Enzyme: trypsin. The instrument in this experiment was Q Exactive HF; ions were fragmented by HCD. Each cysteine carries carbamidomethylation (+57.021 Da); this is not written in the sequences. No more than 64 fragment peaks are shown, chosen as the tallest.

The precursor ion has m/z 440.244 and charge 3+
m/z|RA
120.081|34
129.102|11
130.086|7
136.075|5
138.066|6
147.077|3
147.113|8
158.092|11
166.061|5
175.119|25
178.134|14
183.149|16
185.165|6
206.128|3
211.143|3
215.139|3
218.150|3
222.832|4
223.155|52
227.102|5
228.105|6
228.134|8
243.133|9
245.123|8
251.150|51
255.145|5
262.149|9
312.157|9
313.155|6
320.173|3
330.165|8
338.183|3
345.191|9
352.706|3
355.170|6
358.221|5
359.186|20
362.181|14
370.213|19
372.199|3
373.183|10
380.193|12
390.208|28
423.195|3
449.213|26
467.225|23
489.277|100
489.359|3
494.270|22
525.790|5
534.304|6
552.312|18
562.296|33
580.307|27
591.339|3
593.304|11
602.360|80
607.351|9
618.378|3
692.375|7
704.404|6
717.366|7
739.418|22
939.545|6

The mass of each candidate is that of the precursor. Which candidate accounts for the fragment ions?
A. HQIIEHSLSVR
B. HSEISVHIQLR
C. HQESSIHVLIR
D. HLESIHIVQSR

Pick D, HLESIHIVQSR. Matched b and y ions: 2 for A, 3 for B, 2 for C and 14 for D.

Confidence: 99%
Fragment assignments:
158.092	y1-NH3
175.119	y1
215.139	LE-CO internal
223.155	a2
228.134	VQ internal
243.133	LE internal
245.123	y2-NH3
251.150	b2
262.149	y2
312.157	LES-H2O internal
320.173	SIH-H2O internal
330.165	LES internal
338.183	SIH internal
359.186	b6²⁺
362.181	b3-H2O
370.213	y6²⁺
372.199	y3-H2O
373.183	y3-NH3
380.193	b3
390.208	y3
449.213	b4-H2O
467.225	b4
489.277	y4
525.790	y9-H2O²⁺
552.312	a5
562.296	b5-H2O
580.307	b5
591.339	y10²⁺
602.360	y5
717.366	b6
739.418	y6